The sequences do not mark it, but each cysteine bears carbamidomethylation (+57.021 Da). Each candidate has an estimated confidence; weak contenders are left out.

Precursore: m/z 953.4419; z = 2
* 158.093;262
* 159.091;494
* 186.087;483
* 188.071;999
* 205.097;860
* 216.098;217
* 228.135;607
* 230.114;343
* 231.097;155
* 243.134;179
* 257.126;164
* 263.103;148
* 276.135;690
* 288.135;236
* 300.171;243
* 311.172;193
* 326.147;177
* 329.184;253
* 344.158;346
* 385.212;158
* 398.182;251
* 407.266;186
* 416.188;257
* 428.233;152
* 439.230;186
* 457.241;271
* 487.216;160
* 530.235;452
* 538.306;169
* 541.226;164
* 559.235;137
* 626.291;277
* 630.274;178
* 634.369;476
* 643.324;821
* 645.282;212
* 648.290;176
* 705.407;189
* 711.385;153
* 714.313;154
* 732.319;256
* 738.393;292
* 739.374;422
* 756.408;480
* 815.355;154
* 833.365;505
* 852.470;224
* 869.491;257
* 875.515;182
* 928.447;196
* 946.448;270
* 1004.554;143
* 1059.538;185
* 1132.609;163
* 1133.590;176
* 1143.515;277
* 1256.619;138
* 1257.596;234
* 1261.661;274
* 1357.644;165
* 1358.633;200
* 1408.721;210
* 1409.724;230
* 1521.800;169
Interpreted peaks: 288.135 = b3-H2O | 407.266 = y3 | 538.306 = y4 | 1143.515 = y9 | 1357.644 = y11
First choice: GTFDQTIDNNFDMFLK
Conf.: 90%
Modified residues: none
Chemical formula: C85H124N20O28S
Matched intensity: 6%
Backbone bonds with an ion: 4 of 15
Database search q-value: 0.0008
Neutral mass: 1904.869 Da

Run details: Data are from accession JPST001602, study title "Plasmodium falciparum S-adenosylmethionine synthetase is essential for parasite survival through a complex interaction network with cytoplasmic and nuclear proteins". For digestion, trypsin was used. Fragmentation used: HCD.